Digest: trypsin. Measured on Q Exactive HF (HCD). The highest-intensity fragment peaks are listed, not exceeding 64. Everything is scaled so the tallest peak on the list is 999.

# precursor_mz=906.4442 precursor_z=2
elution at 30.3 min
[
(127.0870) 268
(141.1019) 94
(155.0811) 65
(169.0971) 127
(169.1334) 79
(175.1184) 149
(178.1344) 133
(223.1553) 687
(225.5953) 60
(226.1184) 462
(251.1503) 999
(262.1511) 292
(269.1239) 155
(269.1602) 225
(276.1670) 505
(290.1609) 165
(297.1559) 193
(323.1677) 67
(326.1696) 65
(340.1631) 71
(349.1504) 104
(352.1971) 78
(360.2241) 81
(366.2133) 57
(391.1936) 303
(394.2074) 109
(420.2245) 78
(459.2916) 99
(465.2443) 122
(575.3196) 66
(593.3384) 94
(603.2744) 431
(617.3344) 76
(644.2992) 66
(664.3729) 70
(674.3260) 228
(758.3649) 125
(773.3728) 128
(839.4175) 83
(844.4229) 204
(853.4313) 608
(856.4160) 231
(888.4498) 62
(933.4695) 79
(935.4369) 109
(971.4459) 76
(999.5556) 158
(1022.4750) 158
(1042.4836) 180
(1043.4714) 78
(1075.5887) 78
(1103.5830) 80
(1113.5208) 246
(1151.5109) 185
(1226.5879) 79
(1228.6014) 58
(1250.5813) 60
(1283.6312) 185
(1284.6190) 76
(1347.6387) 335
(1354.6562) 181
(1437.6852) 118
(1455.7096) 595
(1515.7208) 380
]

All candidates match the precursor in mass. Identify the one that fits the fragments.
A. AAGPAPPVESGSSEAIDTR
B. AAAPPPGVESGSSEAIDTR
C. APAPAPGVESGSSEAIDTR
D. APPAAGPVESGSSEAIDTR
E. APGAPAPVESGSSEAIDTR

Option E.

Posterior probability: 99%
Peak identities: a2 141.1019; b2 169.0971; y1 175.1184; b3 226.1184; a4 269.1602; y2 276.1670; b4 297.1559; int PVE 326.1696; a5 366.2133; y3 391.1936; b5 394.2074; b6 465.2443; y5 575.3196; y13++ 674.3260; y15++ 758.3649; y7-H2O 773.3728; y9 935.4369; y10 1022.4750; y11 1151.5109; y12 1250.5813; y13 1347.6387; y15 1515.7208